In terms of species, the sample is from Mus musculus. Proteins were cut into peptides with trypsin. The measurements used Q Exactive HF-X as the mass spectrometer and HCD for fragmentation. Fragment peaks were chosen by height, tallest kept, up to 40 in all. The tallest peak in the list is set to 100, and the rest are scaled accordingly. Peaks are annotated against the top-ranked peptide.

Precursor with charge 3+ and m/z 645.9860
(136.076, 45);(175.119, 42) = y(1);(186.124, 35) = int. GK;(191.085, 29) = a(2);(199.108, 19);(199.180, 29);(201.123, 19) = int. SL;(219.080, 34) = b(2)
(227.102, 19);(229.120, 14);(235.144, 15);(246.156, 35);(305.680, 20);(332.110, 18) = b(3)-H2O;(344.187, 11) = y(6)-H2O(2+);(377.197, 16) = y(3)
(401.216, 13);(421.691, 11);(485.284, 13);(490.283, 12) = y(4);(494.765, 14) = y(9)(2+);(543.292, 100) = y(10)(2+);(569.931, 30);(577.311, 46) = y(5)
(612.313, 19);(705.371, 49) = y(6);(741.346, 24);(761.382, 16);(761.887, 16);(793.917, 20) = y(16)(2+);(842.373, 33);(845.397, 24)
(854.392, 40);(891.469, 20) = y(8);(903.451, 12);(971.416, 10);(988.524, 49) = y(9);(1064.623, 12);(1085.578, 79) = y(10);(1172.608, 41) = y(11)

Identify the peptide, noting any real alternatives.
* MSMTGAGKSPPSVQSLAMR (99%)

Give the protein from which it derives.
Histone-lysine N-methyltransferase EHMT2 (Ehmt2, Q9Z148), residues 185 to 203.

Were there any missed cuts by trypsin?
The chain stayed uncut after K8, which makes 1.

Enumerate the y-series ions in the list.
y1, y3, y4, y5, y6, y8, y9, y10, y11 and y16.

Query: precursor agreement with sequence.
The m/z should be 645.9865 in theory, so the error is -0.7 ppm.